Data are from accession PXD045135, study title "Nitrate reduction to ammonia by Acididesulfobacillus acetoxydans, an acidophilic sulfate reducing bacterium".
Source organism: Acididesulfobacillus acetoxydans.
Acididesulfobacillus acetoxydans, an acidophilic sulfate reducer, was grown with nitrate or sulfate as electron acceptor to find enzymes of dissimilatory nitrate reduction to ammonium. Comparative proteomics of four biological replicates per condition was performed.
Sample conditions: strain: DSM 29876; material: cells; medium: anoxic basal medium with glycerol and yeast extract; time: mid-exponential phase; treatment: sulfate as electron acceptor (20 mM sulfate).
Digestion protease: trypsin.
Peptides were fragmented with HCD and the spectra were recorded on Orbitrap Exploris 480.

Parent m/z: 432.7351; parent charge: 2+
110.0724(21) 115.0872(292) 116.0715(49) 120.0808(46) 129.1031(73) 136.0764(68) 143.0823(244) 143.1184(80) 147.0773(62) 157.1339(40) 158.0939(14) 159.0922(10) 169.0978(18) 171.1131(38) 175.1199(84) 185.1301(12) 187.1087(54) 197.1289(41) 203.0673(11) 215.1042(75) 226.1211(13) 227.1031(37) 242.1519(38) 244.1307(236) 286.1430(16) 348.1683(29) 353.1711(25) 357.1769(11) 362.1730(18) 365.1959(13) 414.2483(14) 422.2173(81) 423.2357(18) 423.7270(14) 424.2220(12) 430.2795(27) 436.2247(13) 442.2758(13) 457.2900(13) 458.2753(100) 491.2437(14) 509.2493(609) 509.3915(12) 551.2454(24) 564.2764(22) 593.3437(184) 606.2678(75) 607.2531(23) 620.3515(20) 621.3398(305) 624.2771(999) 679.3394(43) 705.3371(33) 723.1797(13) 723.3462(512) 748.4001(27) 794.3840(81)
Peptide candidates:
  RSTIYPQ [0.80]
Precursor neutral mass: 863.456 Da
Peak assignments: [(147.08, "y1"), (244.13, "y2"), (458.28, "b4"), (621.34, "b5"), (227.10, "y2-NH3"), (430.28, "a4"), (593.34, "a5"), (423.73, "parent-H2O(2+)"), (424.22, "parent-NH3(2+)"), (136.08, "Imm-Y")]